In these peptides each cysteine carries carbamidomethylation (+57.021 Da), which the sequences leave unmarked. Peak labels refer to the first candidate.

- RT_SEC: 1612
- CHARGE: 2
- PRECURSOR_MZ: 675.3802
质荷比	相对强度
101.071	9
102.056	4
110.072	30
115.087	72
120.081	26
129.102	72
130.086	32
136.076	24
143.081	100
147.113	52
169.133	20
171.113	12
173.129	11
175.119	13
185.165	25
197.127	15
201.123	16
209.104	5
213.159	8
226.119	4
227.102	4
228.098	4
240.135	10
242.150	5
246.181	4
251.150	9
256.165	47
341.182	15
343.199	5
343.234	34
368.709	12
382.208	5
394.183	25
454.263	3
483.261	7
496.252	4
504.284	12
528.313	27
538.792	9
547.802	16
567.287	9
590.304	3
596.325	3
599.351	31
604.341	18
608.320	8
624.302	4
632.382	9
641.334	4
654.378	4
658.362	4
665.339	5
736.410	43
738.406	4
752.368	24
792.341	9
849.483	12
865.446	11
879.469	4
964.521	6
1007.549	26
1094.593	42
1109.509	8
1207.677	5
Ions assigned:
147.113 y1
246.181 y2
343.234 y3
528.313 y5
599.351 y6
736.410 y7
368.709 y7++
504.284 y10++
1094.593 y11
547.802 y11++
1207.677 y12
604.341 y12++
143.081 b1
256.165 b2
343.199 b3
879.469 b9
129.102 y1-H2O
130.086 y1-NH3
454.263 y4-NH3
538.792 y11-H2O++
382.208 b4-H2O
483.261 b5-H2O
115.087 a1
169.133 int. PV-CO
173.129 int. LS-CO
197.127 int. PV
201.123 int. LS
209.104 int. HA
226.119 int. QP
251.150 int. IH
394.183 int. HAGQ
101.071 Q immonium
110.072 H immonium
Best match: [Carbamyl]-VLSGTIHAGQPVK (0.99)
Precursor error: -0.3 ppm; Share of listed intensity explained: 72%; Protein: 116 kDa U5 small nuclear ribonucleoprotein component (EFTUD2, Q15029); Protein positions: 496-508; Organism: Homo sapiens; Residues the ladder does not order: G4-I6

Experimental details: The sample is from Homo sapiens. Proteolysis was carried out with trypsin. Fragmentation type: HCD.